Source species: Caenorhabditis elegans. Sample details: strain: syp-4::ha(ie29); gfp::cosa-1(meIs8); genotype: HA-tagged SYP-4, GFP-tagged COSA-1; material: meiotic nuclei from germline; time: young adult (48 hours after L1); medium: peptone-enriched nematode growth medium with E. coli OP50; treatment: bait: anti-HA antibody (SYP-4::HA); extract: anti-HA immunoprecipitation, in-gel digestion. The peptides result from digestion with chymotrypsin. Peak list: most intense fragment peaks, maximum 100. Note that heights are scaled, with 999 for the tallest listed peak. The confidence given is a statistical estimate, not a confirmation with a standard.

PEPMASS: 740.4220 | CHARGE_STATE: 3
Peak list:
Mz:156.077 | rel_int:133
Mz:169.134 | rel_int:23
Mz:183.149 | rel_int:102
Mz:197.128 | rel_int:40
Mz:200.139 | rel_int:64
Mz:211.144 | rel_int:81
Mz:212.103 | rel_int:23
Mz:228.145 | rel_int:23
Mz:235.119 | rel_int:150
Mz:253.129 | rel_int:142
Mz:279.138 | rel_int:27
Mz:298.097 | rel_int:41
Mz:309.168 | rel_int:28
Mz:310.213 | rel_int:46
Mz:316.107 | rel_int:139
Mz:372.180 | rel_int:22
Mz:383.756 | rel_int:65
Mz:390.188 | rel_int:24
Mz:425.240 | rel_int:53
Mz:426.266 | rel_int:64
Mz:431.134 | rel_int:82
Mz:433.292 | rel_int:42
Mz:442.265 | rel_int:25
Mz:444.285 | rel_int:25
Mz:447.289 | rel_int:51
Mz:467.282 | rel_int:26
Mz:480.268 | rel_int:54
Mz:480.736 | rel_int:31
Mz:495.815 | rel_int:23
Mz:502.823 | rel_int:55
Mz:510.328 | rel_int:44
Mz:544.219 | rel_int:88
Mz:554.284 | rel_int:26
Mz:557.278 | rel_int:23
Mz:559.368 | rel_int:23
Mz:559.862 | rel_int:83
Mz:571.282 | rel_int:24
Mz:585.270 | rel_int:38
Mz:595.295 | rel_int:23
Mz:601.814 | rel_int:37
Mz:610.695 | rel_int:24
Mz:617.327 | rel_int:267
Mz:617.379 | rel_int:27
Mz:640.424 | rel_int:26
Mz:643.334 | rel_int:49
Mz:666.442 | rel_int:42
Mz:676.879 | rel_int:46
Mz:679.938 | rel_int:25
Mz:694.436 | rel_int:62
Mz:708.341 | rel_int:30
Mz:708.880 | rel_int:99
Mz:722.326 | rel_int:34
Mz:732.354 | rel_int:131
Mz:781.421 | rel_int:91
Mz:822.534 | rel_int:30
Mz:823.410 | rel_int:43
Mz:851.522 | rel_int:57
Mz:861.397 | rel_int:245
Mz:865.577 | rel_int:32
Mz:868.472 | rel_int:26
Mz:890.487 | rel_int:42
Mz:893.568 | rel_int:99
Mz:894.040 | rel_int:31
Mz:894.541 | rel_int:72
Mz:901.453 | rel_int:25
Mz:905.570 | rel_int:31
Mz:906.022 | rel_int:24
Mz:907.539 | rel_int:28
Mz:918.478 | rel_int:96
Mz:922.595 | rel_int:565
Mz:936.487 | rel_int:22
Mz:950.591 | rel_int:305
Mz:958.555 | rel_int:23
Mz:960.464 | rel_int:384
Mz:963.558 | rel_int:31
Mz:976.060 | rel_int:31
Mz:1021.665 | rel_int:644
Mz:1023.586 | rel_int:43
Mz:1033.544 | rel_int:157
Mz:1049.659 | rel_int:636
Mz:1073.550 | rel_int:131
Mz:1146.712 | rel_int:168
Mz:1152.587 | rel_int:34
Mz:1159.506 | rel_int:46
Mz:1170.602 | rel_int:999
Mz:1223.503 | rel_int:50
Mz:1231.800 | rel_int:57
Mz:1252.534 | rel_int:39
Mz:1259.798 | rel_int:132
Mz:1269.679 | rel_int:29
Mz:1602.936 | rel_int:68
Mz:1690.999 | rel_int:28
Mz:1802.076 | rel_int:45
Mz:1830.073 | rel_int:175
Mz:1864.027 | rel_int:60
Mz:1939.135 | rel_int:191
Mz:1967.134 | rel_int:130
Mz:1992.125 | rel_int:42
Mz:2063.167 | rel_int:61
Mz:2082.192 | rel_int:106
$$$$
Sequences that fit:
  GVAKKRPNVVPIVEDARHPH, 99%
Modified residues: none
Intensity explained: 73%
Protein: rRNA 2'-O-methyltransferase fibrillarin (fib-1, Q22053)
Species: Caenorhabditis elegans
Observed mass: 2218.244 Da
Termini: one end was not made by the enzyme
Stretches of unproven order: G1-V2, P7-N8, A16-R17
Peak identities:
  156.08 y1
  169.13 internal-VP-CO
  183.15 internal-PI-CO
  197.13 internal-VP
  200.14 a3
  211.14 internal-PI
  212.10 internal-PN
  228.15 internal-AR
  235.12 y2-H2O
  253.13 y2
  309.17 y5++
  310.21 internal-VPI
  372.18 y3-H2O
  390.19 y3
  426.27 b8++
  467.28 b9-NH3++
  480.74 y8++
  554.28 internal-PIVED
  617.33 y5
  640.42 b6
  679.94 b13++
  732.35 y6
  781.42 y14-H2O++
  851.52 b8
  861.40 y7
  868.47 y15++
  922.60 a9
  950.59 b9
  960.46 y8
  1021.67 a10
  1023.59 b19-H2O++
  1049.66 b10
  1073.55 y9
  1146.71 b11
  1152.59 y10-H2O
  1170.60 y10
  1231.80 a12
  1259.80 b12
  1269.68 y11
  1602.94 b15
  1802.08 a17
  1830.07 b17
  1864.03 y16
  1939.14 a18
  1967.13 b18
  1992.13 y17
  2063.17 y18